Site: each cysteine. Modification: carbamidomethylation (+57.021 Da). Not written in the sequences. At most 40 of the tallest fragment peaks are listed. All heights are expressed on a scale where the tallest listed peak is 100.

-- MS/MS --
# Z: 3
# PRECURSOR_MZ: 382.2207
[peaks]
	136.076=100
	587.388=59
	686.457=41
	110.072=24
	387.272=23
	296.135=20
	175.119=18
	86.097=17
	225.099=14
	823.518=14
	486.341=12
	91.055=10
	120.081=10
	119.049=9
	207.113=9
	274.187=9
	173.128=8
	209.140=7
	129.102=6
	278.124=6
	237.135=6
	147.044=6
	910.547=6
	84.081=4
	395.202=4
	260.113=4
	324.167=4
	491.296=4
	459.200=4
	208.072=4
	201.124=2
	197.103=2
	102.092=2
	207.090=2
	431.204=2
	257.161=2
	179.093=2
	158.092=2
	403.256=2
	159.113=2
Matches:
* YASHVTVLVR [0.99]
Formula: C52H85N15O14
Mass error: +0.2 ppm
Explained intensity: 87%
Cleavages seen: 9 of 9
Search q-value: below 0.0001
Protein match: Thioredoxin reductase (BJF96_g856, A0A2J8EZ65)
Position in protein: 174-183
Taxon: Verticillium dahliae
Residues whose order the peaks leave open: none
Peaks accounted for:
- Imm-L/I, 86.097
- Imm-H, 110.072
- Imm-Y, 136.076
- y1-NH3, 158.092
- internal VT-CO, 173.128
- y1, 175.119
- internal SH-CO, 197.103
- internal VT, 201.124
- a2, 207.113
- internal HV-CO, 209.140
- internal SH, 225.099
- internal HV, 237.135
- y2-NH3, 257.161
- y2, 274.187
- internal ASH-H2O, 278.124
- internal ASH, 296.135
- internal SHV, 324.167
- y3, 387.272
- internal ASHV, 395.202
- y7-H2O²⁺, 403.256
- a4, 431.204
- b4, 459.200
- y4, 486.341
- y9²⁺, 491.296
- y5, 587.388
- y6, 686.457
- y7, 823.518
- y8, 910.547

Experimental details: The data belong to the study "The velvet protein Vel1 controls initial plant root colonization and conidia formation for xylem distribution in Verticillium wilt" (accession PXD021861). The specimen is from Verticillium dahliae JR2. Experimental condition: strain: JR2; material: mycelium; medium: potato dextrose medium; time: 72 h growth; extract: GFP-Trap affinity pull-down. Digested with trypsin. Measured on Q Exactive HF. Charge deconvolution was applied to those fragments whose charge was readable.